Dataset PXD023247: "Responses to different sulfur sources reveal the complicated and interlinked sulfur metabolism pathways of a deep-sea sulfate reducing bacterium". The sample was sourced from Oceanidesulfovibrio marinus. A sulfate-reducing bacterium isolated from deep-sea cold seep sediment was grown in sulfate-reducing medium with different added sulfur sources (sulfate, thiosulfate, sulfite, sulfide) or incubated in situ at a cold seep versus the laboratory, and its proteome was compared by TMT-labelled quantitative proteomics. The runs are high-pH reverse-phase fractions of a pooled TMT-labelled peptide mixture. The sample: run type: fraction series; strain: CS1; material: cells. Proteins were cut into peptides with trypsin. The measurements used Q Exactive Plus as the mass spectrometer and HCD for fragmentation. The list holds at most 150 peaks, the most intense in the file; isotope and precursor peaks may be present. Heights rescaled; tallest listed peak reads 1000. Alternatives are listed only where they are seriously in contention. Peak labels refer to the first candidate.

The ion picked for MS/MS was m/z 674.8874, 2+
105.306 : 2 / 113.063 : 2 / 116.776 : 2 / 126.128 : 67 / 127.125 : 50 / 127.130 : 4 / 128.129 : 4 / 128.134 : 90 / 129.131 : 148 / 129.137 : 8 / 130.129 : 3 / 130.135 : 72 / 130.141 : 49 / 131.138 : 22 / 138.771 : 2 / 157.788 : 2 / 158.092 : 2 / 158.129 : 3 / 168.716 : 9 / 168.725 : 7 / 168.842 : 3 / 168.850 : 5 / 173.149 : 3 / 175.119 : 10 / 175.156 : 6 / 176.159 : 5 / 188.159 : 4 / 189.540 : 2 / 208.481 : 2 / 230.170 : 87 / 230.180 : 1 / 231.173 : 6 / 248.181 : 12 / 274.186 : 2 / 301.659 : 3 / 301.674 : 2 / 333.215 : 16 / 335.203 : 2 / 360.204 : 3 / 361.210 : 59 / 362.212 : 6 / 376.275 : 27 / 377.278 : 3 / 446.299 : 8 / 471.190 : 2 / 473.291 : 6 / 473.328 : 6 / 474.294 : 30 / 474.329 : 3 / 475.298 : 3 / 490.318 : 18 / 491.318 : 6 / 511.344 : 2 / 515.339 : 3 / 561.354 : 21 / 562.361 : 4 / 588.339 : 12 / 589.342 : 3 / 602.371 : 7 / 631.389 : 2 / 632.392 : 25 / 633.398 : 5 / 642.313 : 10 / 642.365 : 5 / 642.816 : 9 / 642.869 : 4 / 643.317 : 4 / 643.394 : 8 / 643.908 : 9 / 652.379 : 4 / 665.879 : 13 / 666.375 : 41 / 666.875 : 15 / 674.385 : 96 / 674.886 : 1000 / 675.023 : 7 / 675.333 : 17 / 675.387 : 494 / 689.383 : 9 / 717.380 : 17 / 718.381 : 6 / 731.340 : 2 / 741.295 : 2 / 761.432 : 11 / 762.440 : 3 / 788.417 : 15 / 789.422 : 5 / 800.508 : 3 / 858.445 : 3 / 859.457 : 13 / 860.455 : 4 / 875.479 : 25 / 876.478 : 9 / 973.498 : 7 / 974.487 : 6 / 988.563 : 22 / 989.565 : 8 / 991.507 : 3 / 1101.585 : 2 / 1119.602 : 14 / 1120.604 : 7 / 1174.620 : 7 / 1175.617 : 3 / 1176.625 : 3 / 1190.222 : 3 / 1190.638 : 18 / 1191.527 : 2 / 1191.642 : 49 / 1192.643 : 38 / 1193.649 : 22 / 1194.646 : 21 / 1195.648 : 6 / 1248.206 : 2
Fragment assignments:
- y1, 376.275
- y2, 490.318
- y3, 561.354
- y4, 632.392
- y5, 761.432
- y6, 875.479
- y7, 988.563
- b1, 361.210
- b2, 474.294
- b3, 588.339
- b4, 717.380
- b5, 788.417
- b6, 859.457
- b7, 973.498
- y2-NH3, 473.291
- y6-NH3, 858.445
- a1, 333.215
- a2, 446.299
- a4, 689.383
- precursor-H2O²⁺, 665.879
- precursor-NH3²⁺, 666.375
- precursor²⁺, 674.886
- tag ion, 230.170
- tag reporter, 126.128
- tag reporter, 127.125
- tag reporter, 127.130
- tag reporter, 128.129
- tag reporter, 128.134
- tag reporter, 129.131
- tag reporter, 129.137
- tag reporter, 130.129
- tag reporter, 130.135
- tag reporter, 130.141
- tag reporter, 131.138
- tag ion M+1, 231.173
- b1 M+1, 362.212
- y1 M+1, 377.278
- b2 M+1, 475.298
- y2 M+1, 491.318
- y3 M+1, 562.361
- b3 M+1, 589.342
- y4 M+1, 633.398
- precursor-NH3²⁺ M+1, 666.875
- precursor²⁺ M+1, 675.387
- b4 M+1, 718.381
- y5 M+1, 762.440
- b5 M+1, 789.422
- b6 M+1, 860.455
- y6 M+1, 876.478
- y7 M+1, 989.565
Shortlist:
- [TMT6plex]-MINEAANK[TMT6plex]: 0.99
PTMs: a TMT 6/10/11-plex tag on the N-terminus and a TMT 6/10/11-plex tag on K8 | Share of listed intensity explained: 84% | Backbone bonds with an ion: 7 of 7 | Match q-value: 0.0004 | Organism: Oceanidesulfovibrio marinus | Measured neutral mass: 1347.760 Da | Stretches of unproven order: none